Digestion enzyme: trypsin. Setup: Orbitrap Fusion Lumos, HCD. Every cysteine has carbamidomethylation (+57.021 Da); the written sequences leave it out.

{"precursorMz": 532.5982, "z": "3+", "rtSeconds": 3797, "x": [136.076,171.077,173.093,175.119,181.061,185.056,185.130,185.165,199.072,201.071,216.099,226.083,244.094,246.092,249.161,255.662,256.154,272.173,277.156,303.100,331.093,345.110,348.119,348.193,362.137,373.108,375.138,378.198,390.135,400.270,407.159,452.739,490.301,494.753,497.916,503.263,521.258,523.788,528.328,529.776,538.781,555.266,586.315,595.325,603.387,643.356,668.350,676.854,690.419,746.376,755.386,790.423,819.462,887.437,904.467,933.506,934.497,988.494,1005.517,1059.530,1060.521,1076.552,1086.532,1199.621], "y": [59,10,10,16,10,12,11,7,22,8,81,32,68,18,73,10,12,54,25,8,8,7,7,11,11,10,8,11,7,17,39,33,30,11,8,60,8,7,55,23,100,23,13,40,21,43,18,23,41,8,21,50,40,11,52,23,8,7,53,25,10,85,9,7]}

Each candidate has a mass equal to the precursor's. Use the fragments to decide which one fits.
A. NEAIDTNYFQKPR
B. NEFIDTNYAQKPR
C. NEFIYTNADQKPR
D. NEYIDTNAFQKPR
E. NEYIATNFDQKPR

E: NEYIATNFDQKPR. Count of matched b and y ions: 6 for A, 6 for B, 7 for C, 10 for D and 16 for E.

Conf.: confident, 99%
Ions assigned:
* 538.781 = y9 2+
* 1076.552 = y9
* 216.099 = a2
* 249.161 = internal-YI-CO
* 244.094 = b2
* 503.263 = y8 2+
* 136.076 = imm. Y
* 528.328 = y4
* 272.173 = y2
* 1005.517 = y8
* 904.467 = y7
* 790.423 = y6
* 643.356 = y5
* 595.325 = y10 2+
* 407.159 = b3
* 452.739 = y7 2+
* 226.083 = b2-H2O
* 277.156 = internal-YI
* 1059.530 = y9-NH3
* 676.854 = y11 2+
* 529.776 = y9-H2O 2+
* 668.350 = y11-NH3 2+
* 400.270 = y3
* 175.119 = y1
* 586.315 = y10-H2O 2+
* 256.154 = y4-NH3 2+
* 348.193 = internal-YIA
* 185.130 = internal-IA
* 494.753 = y8-NH3 2+
* 887.437 = y7-NH3
* 173.093 = internal-AT
* 988.494 = y8-NH3
* 390.135 = b3-NH3